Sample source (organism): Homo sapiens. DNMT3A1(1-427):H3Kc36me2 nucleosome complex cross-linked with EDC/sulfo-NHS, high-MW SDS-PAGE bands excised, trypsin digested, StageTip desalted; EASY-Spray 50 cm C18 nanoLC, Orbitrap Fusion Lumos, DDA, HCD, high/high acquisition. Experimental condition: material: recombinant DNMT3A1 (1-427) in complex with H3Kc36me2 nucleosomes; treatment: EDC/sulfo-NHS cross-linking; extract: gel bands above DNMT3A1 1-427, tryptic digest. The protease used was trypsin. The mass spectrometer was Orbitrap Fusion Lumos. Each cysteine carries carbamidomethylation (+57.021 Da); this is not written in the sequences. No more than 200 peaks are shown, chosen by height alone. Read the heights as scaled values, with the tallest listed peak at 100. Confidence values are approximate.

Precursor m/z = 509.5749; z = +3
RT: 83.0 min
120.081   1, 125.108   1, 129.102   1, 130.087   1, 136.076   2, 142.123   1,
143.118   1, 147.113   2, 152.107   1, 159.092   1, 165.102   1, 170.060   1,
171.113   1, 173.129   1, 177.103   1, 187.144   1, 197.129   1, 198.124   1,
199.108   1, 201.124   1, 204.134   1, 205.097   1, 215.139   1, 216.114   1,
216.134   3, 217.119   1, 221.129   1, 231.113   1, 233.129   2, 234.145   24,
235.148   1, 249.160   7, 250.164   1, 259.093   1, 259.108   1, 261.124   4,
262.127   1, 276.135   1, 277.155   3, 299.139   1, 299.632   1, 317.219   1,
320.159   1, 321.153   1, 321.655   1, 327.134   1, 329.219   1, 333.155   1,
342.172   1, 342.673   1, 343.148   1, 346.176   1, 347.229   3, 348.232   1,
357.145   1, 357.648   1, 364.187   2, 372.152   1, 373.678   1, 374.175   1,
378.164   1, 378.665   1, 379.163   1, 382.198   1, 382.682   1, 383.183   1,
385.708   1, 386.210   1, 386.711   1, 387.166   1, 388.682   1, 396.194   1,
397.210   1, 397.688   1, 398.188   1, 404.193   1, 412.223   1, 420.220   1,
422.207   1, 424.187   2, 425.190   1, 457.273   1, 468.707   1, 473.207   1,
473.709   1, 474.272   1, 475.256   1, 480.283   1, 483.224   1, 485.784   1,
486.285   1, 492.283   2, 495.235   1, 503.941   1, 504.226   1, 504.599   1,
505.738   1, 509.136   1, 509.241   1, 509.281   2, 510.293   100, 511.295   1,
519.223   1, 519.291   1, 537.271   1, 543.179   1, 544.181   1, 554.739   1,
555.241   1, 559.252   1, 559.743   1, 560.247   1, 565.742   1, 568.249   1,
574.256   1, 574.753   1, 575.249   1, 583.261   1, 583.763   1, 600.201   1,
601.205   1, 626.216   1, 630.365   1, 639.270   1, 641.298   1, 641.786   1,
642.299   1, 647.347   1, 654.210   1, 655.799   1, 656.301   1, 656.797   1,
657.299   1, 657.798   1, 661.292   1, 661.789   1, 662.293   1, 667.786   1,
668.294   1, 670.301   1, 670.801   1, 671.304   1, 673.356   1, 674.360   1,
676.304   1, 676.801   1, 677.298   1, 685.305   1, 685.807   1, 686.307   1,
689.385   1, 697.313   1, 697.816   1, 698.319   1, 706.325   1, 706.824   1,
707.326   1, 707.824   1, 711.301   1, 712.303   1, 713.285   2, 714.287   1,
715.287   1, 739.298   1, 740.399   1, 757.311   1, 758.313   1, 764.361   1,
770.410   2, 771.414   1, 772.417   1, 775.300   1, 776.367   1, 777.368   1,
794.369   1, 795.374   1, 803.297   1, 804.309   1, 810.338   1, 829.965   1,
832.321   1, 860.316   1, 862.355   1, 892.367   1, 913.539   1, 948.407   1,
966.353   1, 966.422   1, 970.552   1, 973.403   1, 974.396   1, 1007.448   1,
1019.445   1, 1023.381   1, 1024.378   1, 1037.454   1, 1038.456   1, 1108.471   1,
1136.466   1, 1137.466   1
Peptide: LTFQAGDPYYISK and an aluminium ion in place of three protons (+23.958 Da), position not fixed by the fragments - 0.90
Source protein: DNA (cytosine-5)-methyltransferase 3A (DNMT3A, Q9Y6K1)
Location: 188-200
Measured neutral mass: 1525.703 Da
Peak identities: imm. F (120.081); y1-H2O (129.102); y1-NH3 (130.087); imm. Y (136.076); y1 (147.113); IS-CO internal (173.129); a2 (187.144); b2-H2O (197.129); IS internal (201.124); b2 (215.139); y2-H2O (216.134); y2-NH3 (217.119); PY-CO internal (233.129); y2 (234.145); y2 iso1 (235.148); YI-CO internal (249.160); YI-CO internal iso1 (250.164); PY internal (261.124); PY internal iso1 (262.127); FQ internal (276.135); YI internal (277.155); YY-CO internal (299.139); YY internal (327.134); y3-H2O (329.219); YIS-H2O internal (346.176); y3 (347.229); y3 iso1 (348.232); YIS internal (364.187); y6++ (385.708); y6++ iso1 (386.210); y6++ iso2 (386.711); FQAG internal (404.193); PYY internal (424.187); PYY internal iso1 (425.190); y4-H2O (492.283); PYYI internal (537.271); y10-H2O++ (574.256); y10-H2O++ iso1 (574.753); y10++ (583.261); y10++ iso1 (583.763); y11++ (656.797); y11++ iso1 (657.299); y11++ iso2 (657.798); y5 (673.356); y5 iso1 (674.360); b7-H2O (739.298); b7 (757.311); b7 iso1 (758.313); y6 (770.410); y6 iso1 (771.414); y6 iso2 (772.417); y7-NH3 (892.367); y8-H2O (948.407); y8 (966.422); y9-H2O (1019.445); y9 (1037.454); y9 iso1 (1038.456)